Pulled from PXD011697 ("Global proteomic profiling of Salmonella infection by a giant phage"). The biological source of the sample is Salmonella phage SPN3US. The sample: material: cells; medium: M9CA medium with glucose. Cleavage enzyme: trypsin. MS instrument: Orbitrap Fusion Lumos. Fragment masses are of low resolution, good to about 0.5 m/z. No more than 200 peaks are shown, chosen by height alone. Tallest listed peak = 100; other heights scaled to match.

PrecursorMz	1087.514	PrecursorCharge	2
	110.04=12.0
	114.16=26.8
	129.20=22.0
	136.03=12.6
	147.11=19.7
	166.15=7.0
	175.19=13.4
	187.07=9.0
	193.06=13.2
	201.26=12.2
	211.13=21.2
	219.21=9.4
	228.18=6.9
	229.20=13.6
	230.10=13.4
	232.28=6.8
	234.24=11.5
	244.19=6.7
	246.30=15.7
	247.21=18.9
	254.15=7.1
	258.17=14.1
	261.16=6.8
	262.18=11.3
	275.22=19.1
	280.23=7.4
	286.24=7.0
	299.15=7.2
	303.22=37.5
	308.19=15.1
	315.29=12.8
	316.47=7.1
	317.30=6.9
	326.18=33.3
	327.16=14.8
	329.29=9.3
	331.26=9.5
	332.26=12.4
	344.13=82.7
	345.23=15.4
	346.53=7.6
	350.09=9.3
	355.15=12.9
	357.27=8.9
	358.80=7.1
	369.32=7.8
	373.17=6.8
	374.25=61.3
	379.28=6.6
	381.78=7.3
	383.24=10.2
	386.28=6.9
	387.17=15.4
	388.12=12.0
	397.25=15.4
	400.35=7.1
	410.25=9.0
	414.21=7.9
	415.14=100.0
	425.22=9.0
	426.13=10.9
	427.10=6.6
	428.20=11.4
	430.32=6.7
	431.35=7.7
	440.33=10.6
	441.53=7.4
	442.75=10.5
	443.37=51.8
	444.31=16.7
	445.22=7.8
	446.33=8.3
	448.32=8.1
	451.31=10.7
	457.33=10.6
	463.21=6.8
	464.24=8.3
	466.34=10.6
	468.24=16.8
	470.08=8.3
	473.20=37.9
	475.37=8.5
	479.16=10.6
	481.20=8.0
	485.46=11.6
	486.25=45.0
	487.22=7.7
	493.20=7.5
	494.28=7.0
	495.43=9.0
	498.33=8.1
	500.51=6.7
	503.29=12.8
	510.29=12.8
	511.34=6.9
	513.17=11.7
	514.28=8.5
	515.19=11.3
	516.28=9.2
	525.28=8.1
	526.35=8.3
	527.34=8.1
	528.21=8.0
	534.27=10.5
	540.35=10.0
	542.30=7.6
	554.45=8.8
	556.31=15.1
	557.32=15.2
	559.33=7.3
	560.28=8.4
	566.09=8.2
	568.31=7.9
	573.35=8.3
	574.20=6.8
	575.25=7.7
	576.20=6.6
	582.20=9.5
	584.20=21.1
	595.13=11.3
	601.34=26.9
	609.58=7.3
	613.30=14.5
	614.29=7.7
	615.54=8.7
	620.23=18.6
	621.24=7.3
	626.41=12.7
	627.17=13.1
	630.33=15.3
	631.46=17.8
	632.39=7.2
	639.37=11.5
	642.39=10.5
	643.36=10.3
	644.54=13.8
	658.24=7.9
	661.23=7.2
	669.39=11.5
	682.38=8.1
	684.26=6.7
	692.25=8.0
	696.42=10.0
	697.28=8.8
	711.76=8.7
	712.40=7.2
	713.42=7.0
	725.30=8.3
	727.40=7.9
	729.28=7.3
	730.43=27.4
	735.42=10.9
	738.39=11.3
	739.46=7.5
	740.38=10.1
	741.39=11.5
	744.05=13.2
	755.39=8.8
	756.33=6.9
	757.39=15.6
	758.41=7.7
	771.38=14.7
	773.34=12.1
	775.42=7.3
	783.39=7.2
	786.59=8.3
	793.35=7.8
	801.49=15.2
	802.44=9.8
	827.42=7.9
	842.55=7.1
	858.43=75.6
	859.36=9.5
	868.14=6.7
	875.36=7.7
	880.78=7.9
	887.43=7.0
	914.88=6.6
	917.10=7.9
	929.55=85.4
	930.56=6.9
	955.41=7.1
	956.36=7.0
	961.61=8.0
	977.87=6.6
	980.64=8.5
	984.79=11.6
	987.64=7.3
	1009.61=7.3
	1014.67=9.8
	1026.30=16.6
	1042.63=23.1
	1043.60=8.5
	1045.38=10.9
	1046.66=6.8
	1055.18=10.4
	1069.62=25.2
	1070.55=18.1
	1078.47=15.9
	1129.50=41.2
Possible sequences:
- [Acetyl]-VSDAASNDNESLAGAEQVAGVK (strong, 90%)
Monoisotopic mass: 2173.0135 Da; Cleavages seen: 14 of 21; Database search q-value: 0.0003
Ions assigned: 114.16 is a1; 147.11 is y1; 211.13 is b2-H2O; 228.18 is y2-H2O; 229.20 is b2 or y2-NH3; 286.24 is y3-NH3; 303.22 is y3; 326.18 is b3-H2O; 344.13 is b3; 374.25 is y4; 387.17 is a4; 397.25 is b4-H2O; 415.14 is b4; 468.24 is b5-H2O; 473.20 is y5; 486.25 is b5; 487.22 is b5 isotope; 601.34 is y6; 712.40 is y7-H2O; 730.43 is y7; 783.39 is y8-H2O; 801.49 is y8; 858.43 is y9; 859.36 is y9 isotope; 929.55 is y10; 930.56 is y10 isotope; 1042.63 is y11; 1043.60 is y11 isotope; 1045.38 is b10; 1078.47 is precursor-H2O²⁺; 1129.50 is y12